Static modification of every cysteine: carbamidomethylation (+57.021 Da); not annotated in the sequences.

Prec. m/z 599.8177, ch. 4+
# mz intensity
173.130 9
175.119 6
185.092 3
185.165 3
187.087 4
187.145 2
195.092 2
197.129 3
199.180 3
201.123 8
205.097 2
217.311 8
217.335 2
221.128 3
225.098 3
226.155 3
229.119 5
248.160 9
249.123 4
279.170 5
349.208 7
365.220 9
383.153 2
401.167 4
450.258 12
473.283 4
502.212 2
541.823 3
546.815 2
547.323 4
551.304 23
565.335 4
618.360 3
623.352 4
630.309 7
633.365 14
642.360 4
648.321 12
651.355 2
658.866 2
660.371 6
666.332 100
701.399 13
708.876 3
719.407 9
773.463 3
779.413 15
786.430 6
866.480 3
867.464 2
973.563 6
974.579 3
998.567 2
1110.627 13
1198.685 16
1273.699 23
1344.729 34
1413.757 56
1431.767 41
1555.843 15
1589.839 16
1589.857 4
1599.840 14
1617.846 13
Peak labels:
y2	248.160
y3	349.208
y4	450.258
y5	551.304
y6	666.332
y7	779.413
b2	226.155
b6	660.371
b7	773.463
b9	973.563
b10	1110.627
b11	1273.699
b12	1344.729
b13	1431.767
b14	1617.846
y6-H2O	648.321
b6-H2O	642.360
b10-H2O++	546.815
b13-H2O	1413.757
b14-H2O	1599.840
a14	1589.857
internal IS-CO	173.130
internal IS	201.123
internal SH	225.098
internal ID	229.119
Proposed peptide: KPGLYTIISHYASWIDTTTTK (confidence 99%)
Mods: none
Formula: C111H170N26O33
Mass error: -0.3 ppm
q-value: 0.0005
From protein: Complement factor D (adipsin) (cfd, Q6DBS8)
Species: Danio rerio
Precursor neutral mass: 2395.242 Da

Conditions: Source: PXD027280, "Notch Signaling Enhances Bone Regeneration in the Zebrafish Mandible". The sample was prepared from Danio rerio. Sample details: material: regenerating mandible tissue. Enzyme used for proteolysis: trypsin. What were the spectra measured on? Q Exactive HF. Processing: isotope clusters collapsed and converted to charge 1; other peaks left as measured.